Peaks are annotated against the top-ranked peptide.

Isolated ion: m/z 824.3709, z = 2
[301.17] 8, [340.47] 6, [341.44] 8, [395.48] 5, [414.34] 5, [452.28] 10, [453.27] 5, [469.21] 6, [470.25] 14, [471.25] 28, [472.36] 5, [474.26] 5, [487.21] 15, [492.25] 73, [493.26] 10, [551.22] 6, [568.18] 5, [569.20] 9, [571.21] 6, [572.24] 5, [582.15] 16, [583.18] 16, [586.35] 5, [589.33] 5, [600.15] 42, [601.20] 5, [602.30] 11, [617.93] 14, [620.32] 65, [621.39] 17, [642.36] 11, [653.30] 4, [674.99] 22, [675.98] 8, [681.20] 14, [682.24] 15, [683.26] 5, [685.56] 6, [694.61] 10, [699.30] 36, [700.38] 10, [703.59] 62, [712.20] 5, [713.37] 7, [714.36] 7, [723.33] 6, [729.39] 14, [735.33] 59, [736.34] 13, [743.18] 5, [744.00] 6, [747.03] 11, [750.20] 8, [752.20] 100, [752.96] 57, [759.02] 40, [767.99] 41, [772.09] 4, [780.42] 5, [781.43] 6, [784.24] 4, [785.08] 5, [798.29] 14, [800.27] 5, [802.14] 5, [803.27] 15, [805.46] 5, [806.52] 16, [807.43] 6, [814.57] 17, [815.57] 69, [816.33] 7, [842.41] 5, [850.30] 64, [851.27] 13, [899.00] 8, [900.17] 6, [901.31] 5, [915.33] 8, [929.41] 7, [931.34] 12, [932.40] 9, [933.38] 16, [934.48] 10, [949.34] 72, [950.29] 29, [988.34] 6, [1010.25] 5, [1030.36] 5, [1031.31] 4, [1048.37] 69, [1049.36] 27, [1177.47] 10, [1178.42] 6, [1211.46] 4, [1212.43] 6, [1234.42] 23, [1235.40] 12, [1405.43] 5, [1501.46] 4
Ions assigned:
y_4	492.25
y_5	620.32
y_6	735.33
y_7	850.30
y_8	949.34
y_9	1048.37
y_10	1177.47
y_10 2+	589.33
y_11	1234.42
y_11 2+	617.93
y_12 2+	674.99
y_13 2+	703.59
y_14 2+	767.99
b_5	471.25
b_6	600.15
b_7	699.30
b_8	798.29
b_14	1501.46
y_4-H2O	474.26
y_5-H2O	602.30
y_8-H2O	931.34
y_9-H2O	1030.36
b_6-H2O	582.15
b_6-NH3	583.18
b_7-H2O	681.20
b_7-NH3	682.24
b_8-H2O	780.42
b_8-NH3	781.43
b_10-H2O	1010.25
precursor-H2O 2+	815.57
b_5 isotope	472.36
y_4 isotope	493.26
b_6 isotope	601.20
y_5 isotope	621.39
b_7-NH3 isotope	683.26
b_7 isotope	700.38
y_6 isotope	736.34
y_7 isotope	851.27
y_8-H2O isotope	932.40
y_8 isotope	950.29
y_9 isotope	1049.36
y_10 isotope	1178.42
y_11 isotope	1235.40
Call: [Acetyl]-AEGNGEVVDDKPC[Methylthio]VK [99%]
Molecular formula: C67H110N18O26S2
Share of listed intensity explained: 63%
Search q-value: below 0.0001
Protein's organism: Bemisia tabaci
Observed mass: 1646.727 Da

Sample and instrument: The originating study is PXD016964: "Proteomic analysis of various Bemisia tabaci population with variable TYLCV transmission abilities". Sample: Bemisia tabaci. The protease here was trypsin. Which instrument? LTQ Orbitrap Velos. MS2 resolution: low (0.5 m/z tolerance).